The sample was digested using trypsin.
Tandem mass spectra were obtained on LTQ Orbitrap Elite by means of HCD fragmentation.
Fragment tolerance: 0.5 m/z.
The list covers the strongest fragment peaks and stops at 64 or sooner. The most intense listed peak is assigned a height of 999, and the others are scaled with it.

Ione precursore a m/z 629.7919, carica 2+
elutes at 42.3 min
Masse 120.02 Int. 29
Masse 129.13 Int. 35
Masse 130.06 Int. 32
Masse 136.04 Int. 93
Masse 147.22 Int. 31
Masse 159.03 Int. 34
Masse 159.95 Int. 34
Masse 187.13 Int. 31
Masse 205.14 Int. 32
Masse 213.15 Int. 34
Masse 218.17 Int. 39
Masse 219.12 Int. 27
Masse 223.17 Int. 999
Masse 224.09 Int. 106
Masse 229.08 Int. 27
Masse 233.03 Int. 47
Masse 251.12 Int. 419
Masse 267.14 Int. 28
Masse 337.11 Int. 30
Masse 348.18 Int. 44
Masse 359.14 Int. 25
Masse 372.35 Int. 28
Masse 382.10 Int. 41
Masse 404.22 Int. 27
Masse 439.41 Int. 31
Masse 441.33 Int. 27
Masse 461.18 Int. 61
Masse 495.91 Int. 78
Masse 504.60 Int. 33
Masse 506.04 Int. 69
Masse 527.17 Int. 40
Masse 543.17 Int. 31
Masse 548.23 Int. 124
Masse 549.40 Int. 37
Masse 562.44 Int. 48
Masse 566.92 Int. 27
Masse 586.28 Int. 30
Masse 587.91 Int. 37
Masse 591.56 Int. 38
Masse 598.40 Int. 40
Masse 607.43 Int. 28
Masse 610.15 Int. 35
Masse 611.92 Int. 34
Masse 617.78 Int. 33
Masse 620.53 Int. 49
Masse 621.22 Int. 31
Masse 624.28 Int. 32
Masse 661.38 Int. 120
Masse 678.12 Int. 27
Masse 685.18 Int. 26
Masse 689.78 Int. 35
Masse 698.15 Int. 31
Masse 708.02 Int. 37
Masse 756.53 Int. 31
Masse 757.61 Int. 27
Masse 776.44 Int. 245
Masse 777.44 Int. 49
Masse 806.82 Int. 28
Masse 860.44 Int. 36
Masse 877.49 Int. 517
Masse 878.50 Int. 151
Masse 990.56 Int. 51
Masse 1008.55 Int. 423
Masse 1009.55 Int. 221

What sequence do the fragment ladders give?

For the precursor at m/z 629.7919 in charge state 2+, the neutral mass is 1257.569 Da.

y series, read from the C-terminus, beginning at water plus a proton (19.018):
y1 147.22: +128.20 = K/Q
y2 218.17: +70.95 = A
y3 404.22: +186.05 = W
y4 461.18: +56.96 = G
y5 548.23: +87.05 = S
y6 661.38: +113.15 = L/I
y7 776.44: +115.06 = D
y8 877.49: +101.05 = T
y9 1008.55: +131.06 = M
Gap between the last y ion and the whole peptide (MH+): 250.03 = a gap that fits C + F, or C + M(+15.99), or H + L/I, or S + Y (order open)

b ladder as read from the N-terminus, with a proton (1.007) as the base:
b2 251.12: +250.11 = a gap that fits C + F, or C + M(+15.99), or H + L/I, or S + Y (order open)
b3 382.10: +130.98 = M

That gives [250.11]MTDLSGWA(K/Q); these steps do not settle the rest. Any L could be I.

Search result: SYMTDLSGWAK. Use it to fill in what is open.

250.11: SY, 250.095 by calculation
Calculated mass 1257.570 Da; observed 1257.569 Da.

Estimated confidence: very strong
What each peak is:
* 129.13 = y(1)-H2O
* 136.04 = Y immonium
* 147.22 = y(1)
* 159.03 = W immonium
* 218.17 = y(2)
* 223.17 = a(2)
* 233.03 = b(2)-H2O
* 251.12 = b(2)
* 382.10 = b(3)
* 404.22 = y(3)
* 461.18 = y(4)
* 548.23 = y(5)
* 549.40 = y(5) 13C
* 586.28 = y(10)^2
* 661.38 = y(6)
* 776.44 = y(7)
* 777.44 = y(7) 13C
* 860.44 = y(8)-NH3
* 877.49 = y(8)
* 878.50 = y(8) 13C
* 990.56 = y(9)-H2O
* 1008.55 = y(9)
* 1009.55 = y(9) 13C